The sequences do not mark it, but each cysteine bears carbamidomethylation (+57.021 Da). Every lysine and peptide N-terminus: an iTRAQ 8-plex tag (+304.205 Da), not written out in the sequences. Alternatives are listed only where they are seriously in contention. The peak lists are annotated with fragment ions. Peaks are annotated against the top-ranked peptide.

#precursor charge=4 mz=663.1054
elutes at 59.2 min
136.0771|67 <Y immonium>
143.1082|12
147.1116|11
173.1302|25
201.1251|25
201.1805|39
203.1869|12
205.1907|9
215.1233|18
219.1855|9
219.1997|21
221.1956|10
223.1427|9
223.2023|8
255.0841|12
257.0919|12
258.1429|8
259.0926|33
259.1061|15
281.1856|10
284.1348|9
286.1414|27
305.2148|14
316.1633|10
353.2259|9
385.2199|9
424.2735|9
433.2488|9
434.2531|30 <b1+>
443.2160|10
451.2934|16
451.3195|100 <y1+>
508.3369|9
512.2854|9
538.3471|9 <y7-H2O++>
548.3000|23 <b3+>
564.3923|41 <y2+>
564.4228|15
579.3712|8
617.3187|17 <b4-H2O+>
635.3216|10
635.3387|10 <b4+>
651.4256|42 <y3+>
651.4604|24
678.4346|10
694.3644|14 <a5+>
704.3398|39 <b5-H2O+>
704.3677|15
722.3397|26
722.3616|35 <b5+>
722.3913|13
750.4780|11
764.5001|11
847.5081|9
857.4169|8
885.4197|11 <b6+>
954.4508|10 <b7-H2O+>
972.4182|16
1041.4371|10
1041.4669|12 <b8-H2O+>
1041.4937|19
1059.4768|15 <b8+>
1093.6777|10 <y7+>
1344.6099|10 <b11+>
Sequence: EGGSSYSSLDGLVTDILSLK, 0.99
Formula: C102[13C]14H193N27[15N]2O40
Error: -16.8 ppm
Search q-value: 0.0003
Neutral mass: 2648.392 Da
Order taken from the database: L9-G11, L12-V13, T14-L17

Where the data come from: organism=Arachis hypogaea. Digest: trypsin. Acquisition was done on TripleTOF 5600.